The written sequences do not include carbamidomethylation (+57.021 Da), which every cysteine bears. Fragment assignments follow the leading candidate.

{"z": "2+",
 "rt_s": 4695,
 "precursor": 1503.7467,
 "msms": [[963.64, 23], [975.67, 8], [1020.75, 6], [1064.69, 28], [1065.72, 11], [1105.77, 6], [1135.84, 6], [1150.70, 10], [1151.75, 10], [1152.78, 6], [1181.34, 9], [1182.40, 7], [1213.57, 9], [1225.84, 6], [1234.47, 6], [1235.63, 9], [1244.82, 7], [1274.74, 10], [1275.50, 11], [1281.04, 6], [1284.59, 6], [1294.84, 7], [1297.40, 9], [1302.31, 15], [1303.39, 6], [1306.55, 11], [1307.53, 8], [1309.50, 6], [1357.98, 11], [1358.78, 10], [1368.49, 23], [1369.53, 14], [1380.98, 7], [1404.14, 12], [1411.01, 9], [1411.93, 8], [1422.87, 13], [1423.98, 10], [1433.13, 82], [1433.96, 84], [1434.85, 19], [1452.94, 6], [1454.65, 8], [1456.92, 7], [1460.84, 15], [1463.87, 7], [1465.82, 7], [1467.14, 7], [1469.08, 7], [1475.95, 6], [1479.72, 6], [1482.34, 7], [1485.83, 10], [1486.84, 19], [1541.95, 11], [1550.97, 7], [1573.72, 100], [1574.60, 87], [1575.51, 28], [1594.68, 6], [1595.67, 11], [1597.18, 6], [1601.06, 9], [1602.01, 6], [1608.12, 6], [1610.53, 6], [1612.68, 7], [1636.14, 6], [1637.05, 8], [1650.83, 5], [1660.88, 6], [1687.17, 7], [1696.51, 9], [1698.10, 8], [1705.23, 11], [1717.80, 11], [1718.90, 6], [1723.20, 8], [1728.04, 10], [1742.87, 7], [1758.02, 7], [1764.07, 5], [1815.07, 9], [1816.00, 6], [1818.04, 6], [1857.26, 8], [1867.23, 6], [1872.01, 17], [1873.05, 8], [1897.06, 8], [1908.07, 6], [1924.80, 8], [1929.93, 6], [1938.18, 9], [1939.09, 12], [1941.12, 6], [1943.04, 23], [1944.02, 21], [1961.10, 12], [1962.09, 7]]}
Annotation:
963.64,y9
1294.84,y12
1728.04,y16
1815.07,y17
1872.01,y18
1368.49,y27++
1135.84,b12
1064.69,y10 or b11
1943.04,y19 or b20
1873.05,y18 isotope
Candidate: SLAPLGPLALMAGSGCTN(deam)MVTPTVLDAGYK
Assignment confidence: 30%
Next best: none in contention
Observed mass: 3005.479 Da

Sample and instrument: Species: Cutibacterium granulosum DSM 20700. The protease used was trypsin. Fragmentation: CID; instrument: Orbitrap Fusion Lumos. Fragments were measured at unit resolution, so match them within 0.5 m/z.